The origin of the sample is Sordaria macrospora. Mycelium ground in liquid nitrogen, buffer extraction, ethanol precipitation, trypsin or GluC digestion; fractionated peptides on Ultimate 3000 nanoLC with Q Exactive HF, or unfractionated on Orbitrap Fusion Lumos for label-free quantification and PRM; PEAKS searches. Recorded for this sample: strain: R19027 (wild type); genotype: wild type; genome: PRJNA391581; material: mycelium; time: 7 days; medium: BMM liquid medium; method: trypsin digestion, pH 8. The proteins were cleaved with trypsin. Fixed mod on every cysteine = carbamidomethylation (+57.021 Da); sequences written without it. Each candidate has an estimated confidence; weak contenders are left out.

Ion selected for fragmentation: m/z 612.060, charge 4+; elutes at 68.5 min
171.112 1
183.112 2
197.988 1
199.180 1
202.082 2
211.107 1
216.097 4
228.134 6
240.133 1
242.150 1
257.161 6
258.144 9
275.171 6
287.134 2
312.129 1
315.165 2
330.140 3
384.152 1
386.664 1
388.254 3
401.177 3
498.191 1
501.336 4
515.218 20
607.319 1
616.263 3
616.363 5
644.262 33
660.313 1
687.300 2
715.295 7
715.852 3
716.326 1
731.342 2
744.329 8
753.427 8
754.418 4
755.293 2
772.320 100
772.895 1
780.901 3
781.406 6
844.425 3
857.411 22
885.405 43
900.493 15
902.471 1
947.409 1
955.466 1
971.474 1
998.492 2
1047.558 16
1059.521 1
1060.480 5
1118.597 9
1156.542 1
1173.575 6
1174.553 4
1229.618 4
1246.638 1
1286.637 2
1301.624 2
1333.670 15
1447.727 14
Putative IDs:
#1 RNEDEAGILNSQAFFHDLIQK - confident
Modified residues: none; Molecular formula: C107H165N31O35; Monoisotopic mass: 2444.2084 Da; From protein: Acyl-protein thioesterase 1 (SMACR_05471, A0A8S8ZH91); Residues: 89-109; Organism: Sordaria macrospora; Stretches of unproven order: R1-D4, S11-Q12, Q20-K21
Assignments: 171.112 [int GI], 202.082 [int NS], 216.097 [int SQ], 228.134 [int LN], 242.150 [int IQ], 257.161 [y2-H2O], 258.144 [y2-NH3], 275.171 [y2], 287.134 [int SQA], 312.129 [int NSQ-H2O], 315.165 [int LNS], 330.140 [int NSQ], 386.664 [b7++], 388.254 [y3], 401.177 [int NSQA], 498.191 [b4-NH3], 501.336 [y4], 515.218 [b4], 616.263 [a5], 616.363 [y5], 644.262 [b5], 687.300 [a6], 715.295 [b6], 715.852 [y12-NH3++], 744.329 [a7], 753.427 [y6], 755.293 [b7-NH3], 772.320 [b7], 780.901 [y13++], 857.411 [a8], 885.405 [b8], 900.493 [y7], 998.492 [b9], 1047.558 [y8], 1118.597 [y9], 1229.618 [y10-NH3], 1333.670 [y11], 1447.727 [y12]